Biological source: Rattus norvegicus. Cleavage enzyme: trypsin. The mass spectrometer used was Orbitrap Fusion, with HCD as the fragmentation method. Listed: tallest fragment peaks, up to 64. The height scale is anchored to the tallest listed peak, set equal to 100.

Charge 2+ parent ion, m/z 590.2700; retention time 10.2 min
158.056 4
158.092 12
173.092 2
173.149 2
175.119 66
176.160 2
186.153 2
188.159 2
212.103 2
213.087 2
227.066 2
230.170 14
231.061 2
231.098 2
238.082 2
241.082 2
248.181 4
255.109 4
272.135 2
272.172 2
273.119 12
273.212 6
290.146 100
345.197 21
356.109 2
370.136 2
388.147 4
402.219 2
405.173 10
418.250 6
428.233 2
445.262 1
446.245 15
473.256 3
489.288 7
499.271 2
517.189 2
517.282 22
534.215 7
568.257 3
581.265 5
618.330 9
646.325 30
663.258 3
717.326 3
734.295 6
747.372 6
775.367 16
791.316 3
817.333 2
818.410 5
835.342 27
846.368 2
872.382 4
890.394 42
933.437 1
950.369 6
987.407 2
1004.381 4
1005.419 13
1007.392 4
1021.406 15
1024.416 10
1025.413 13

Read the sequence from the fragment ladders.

With a charge of 2+, the precursor at m/z 590.2700 amounts to 1178.525 Da as a neutral molecule.

The y ions, taken from the C-terminus, build up from water plus a proton (19.018):
y1 175.119: +156.101 = R
y2 290.146: +115.027 = D
y3 405.173: +115.027 = D
y4 534.215: +129.042 = E
y5 663.258: +129.043 = E
y6 734.295: +71.037 = A
y7 835.342: +101.047 = T
Delta (MH+ - last y): 344.19 = D with the terminal +229.16

b ions in order from the N-terminus, measured from a proton (1.007):
b1 345.197: +344.190 = D with the terminal +229.16
b2 446.245: +101.048 = T
b3 517.282: +71.037 = A
b4 646.325: +129.043 = E
b5 775.367: +129.042 = E
b6 890.394: +115.027 = D
b7 1005.419: +115.025 = D
From the final b ion to the full peptide (MH+, water subtracted): 156.10 = R

It matches (+229.16)-DTAEEDDR, which is 1178.525 Da by calculation.

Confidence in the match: 99%
What each peak is:
y1-NH3	158.092
int. TA	173.092
y1	175.119
intact tag	230.170
int. DD	231.061
y2-H2O	272.135
y2-NH3	273.119
y2	290.146
b1	345.197
y3-NH3	388.147
y3	405.173
a2	418.250
b2-H2O	428.233
b2	446.245
a3	489.288
b3-H2O	499.271
y4-NH3	517.189
b3	517.282
y4	534.215
prec-H2O++	581.265
a4	618.330
b4	646.325
y5	663.258
y6	734.295
a5	747.372
b5	775.367
y7-H2O	817.333
y7	835.342
b6-H2O	872.382
b6	890.394
b7-H2O	987.407
b7	1005.419